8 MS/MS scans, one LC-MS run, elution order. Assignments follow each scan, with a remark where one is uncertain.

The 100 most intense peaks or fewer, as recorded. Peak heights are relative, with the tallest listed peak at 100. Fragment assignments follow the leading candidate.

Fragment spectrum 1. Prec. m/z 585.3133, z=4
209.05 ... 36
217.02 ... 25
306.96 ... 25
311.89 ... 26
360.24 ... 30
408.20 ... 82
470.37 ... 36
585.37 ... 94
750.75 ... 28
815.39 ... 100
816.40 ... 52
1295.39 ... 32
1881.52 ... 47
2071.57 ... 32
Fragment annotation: nothing assigned
Ranking: not identified

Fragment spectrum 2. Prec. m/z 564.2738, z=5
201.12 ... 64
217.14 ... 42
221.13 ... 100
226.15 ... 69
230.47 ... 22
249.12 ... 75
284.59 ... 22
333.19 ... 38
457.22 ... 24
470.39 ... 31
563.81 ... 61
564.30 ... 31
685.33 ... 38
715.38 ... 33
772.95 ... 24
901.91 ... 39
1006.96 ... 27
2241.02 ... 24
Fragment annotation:
* 333.19 = y_2 +WK
* 901.91 = y_16^2
* 1006.96 = y_18^2 +PI
* 201.12 = b_2 +TV
Ranking:
  TVTFMPKPIFGDN[Deamidated]GSGMHTHQSIWK (prob. 0.50)
  TVTFMPKPIFGDNGSGMHTHQ[Deamidated]SIWK (prob. 0.10)
  anything else (prob. 0.40)

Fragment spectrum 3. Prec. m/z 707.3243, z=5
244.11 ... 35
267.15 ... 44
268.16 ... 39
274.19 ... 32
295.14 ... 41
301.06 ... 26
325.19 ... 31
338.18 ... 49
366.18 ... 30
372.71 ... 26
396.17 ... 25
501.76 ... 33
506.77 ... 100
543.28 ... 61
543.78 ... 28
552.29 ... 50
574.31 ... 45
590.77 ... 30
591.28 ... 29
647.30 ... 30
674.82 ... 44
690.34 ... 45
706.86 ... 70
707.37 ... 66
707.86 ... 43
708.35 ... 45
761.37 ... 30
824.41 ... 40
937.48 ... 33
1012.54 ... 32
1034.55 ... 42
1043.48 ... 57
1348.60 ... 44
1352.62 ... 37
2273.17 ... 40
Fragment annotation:
* 1043.48 = y_9
* 590.77 = y_10^2 +H
* 1348.60 = y_12 +PA
* 674.82 = y_12^2
* 338.18 = b_3 +LHS
* 761.37 = b_7
* 501.76 = b_10^2 +LGA
* 552.29 = b_11^2 +T
* 690.34 = b_13^2 +FE
* 543.28 = b_11-H2O^2
* 543.78 = b_11-H2O^2+i
* 591.28 = y_10^2+i
Ranking:
  LHSSHAQLGATFEEATGWEMPAHYGDVAAEYR picked at isotope +1 (prob. 0.90)

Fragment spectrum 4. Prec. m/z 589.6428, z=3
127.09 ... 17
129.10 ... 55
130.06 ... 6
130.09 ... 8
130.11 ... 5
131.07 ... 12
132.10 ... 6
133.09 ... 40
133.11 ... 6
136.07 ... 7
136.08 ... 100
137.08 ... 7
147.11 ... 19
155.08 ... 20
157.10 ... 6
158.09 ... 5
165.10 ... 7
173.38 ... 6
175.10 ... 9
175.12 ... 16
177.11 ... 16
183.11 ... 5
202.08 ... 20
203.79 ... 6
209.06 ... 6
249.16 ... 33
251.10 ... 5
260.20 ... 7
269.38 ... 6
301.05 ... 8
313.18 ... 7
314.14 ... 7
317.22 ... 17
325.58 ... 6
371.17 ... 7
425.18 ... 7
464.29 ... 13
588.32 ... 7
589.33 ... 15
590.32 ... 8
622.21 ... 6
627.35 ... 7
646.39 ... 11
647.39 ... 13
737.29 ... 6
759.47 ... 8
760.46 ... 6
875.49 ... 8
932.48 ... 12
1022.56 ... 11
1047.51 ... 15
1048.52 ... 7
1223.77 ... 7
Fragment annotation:
* 147.11 = y_1 +K
* 260.20 = y_2 +L
* 317.22 = y_3 +G
* 464.29 = y_4 +F
* 627.35 = y_5 +Y
* 932.48 = y_8 +SFA
* 1047.51 = y_9 +D
* 129.10 = y_1-H2O
* 130.09 = y_1-NH3
* 249.16 = a_2
* 136.08 = imm. Y
* 130.11 = y_1-H2O+i
* 137.08 = imm. Y+i
* 1048.52 = y_9+i
Ranking:
  LYSNLKDSFAYFGLK picked at isotope +1 (prob. 0.99)

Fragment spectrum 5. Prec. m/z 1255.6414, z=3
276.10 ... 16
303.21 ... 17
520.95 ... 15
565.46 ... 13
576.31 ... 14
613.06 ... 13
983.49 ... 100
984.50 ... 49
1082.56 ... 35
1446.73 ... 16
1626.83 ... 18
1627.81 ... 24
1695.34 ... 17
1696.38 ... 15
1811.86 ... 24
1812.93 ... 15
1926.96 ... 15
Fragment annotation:
* 303.21 = y_2 +KR
* 576.31 = y_5 +GSE
* 983.49 = y_8 +PFY
* 1082.56 = y_9 +V
* 276.10 = b_3 +M[Oxidation]AG
* 984.50 = y_8+i
Ranking:
  M[Oxidation]AGVGGQGVVTGSHILSTAVINAGGESTIVPFYGSEKR picked at isotope +2 (prob. 0.50)
  M[Oxidation]AGVGGQGVVTGSHILSTAVIN[Deamidated]AGGESTIVPFYGSEKR picked at isotope +1 (prob. 0.10)
  anything else (prob. 0.40)

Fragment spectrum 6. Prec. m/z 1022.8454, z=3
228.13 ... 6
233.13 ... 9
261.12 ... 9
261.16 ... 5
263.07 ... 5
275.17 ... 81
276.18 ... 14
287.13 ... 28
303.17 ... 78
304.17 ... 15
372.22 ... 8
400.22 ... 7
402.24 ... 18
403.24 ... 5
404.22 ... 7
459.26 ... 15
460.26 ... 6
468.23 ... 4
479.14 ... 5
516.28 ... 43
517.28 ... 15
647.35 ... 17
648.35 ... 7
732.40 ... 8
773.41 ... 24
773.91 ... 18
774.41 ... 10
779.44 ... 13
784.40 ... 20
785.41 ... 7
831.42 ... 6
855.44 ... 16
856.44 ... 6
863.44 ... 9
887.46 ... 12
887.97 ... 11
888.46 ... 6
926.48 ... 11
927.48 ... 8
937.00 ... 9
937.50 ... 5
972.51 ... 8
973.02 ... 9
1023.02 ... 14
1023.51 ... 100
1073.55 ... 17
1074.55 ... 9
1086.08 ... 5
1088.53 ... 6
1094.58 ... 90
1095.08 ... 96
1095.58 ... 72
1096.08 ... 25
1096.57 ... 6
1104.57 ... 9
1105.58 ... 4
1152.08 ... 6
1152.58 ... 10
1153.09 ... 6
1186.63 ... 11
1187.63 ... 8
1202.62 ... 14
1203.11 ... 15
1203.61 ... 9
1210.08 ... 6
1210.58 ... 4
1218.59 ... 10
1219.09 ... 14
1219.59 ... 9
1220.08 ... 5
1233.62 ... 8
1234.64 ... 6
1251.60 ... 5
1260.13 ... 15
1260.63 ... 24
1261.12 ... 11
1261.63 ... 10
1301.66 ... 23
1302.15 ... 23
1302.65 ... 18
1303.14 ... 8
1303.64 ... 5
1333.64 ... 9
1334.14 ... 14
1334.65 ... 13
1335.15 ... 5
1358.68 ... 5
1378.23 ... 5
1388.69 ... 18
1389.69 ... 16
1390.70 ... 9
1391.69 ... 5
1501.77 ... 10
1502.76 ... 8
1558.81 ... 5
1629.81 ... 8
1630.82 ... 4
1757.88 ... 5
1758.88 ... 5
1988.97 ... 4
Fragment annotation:
* 732.40 = y_8
* 863.44 = y_9 +M
* 1104.57 = y_12 +GAL
* 773.41 = y_16^2
* 887.46 = y_18^2 +LD
* 937.00 = y_19^2 +V
* 972.51 = y_20^2 +A
* 1094.58 = y_22^2 +PF
* 1152.08 = y_23^2 +D
* 1202.62 = y_24^2 +T
* 1260.13 = y_25^2 +D
* 1333.64 = y_26^2 +M[Oxidation]
* 287.13 = b_3 +TAN
* 400.22 = b_4 +I
* 1186.63 = y_13-NH3
* 1086.08 = y_22-NH3^2
* 1251.60 = y_25-NH3^2
* 372.22 = a_4
* 228.13 = int VGA
* 479.14 = int M[Oxidation]DTD
* 773.91 = y_16^2+i
* 774.41 = y_16^2+2i
* 887.97 = y_18^2+i
* 888.46 = y_18^2+2i
* 937.50 = y_19^2+i
* 973.02 = y_20^2+i
* 1095.08 = y_22^2+i
* 1095.58 = y_22^2+2i
* 1096.08 = y_22^2+3i
* 1105.58 = y_12+i
* 1152.58 = y_23^2+i
* 1187.63 = y_13-NH3+i
* 1203.11 = y_24^2+i
* 1203.61 = y_24^2+2i
* 1260.63 = y_25^2+i
* 1261.12 = y_25^2+2i
* 1261.63 = y_25^2+3i
* 1334.14 = y_26^2+i
* 1334.65 = y_26^2+2i
* 1335.15 = y_26^2+3i
Ranking:
  TANIM[Oxidation]DTDPFAVLDREGVGALMSTAIAGGR picked at isotope +1 (prob. 0.90)

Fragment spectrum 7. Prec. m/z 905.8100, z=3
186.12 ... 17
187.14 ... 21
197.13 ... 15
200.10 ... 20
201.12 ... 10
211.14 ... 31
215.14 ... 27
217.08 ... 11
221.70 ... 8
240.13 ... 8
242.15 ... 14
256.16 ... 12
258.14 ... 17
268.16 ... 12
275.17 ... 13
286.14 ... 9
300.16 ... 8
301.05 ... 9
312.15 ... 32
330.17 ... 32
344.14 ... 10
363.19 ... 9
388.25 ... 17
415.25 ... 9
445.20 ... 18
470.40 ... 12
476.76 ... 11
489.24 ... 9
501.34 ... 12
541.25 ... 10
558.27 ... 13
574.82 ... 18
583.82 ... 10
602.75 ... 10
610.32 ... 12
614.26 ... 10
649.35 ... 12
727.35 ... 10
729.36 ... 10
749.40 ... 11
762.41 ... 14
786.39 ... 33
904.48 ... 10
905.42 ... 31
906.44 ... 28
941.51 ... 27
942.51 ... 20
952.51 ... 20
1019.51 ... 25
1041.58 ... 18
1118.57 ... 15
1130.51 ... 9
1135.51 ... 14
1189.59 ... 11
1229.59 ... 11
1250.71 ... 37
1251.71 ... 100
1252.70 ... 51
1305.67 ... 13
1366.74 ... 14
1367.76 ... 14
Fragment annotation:
* 275.17 = y_2 +QK
* 388.25 = y_3 +L
* 501.34 = y_4 +L
* 762.41 = y_6 +C[Carbamidomethyl]T
* 1019.51 = y_9 +DAA
* 1118.57 = y_10 +V
* 952.51 = b_10
* 476.76 = b_10^2
* 583.82 = b_12^2 +LT
* 649.35 = b_13^2 +M
* 258.14 = y_2-NH3
* 574.82 = b_12-H2O^2
Ranking:
  ADGKPIALDALTMLDAVDAAC[Carbamidomethyl]TLLQK picked at isotope +1 (prob. 0.90)

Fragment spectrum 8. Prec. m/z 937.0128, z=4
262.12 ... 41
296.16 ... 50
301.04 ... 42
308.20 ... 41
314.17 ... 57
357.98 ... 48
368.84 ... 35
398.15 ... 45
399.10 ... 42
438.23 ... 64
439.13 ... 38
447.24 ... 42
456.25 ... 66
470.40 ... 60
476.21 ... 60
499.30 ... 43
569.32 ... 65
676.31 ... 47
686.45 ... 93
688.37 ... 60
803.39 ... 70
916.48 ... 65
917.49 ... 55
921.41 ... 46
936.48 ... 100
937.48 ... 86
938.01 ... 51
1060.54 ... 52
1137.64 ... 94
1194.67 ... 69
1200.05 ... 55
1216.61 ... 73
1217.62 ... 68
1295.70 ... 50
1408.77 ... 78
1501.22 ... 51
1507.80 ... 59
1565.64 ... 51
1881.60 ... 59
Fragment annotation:
* 686.45 = y_7
* 314.17 = b_3 +EIA
* 456.25 = b_5 +AA
* 569.32 = b_6 +I
* 296.16 = b_3-H2O
* 438.23 = b_5-H2O
* 476.21 = int PTNY
Ranking:
  EIAAAIAPTNYLNQPVTVLEQVLTGTYADGLGAIKK picked at isotope +2 (prob. 0.55)
  anything else (prob. 0.45)

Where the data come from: The sample analysed here came from Nitrospira moscoviensis. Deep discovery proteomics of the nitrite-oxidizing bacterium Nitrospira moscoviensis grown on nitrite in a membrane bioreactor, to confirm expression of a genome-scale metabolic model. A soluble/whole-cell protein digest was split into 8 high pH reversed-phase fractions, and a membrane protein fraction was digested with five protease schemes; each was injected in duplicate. Experimental condition: run type: fraction series; strain: M-1; genome: NZ_CP011801.1; material: cells; medium: NOB mineral salts medium with nitrite; setting: membrane bioreactor, steady state; extract: soluble protein fraction, high pH reversed-phase fractionated; fraction: high pH fraction 7. Digestion: trypsin. Instrument = Q Exactive.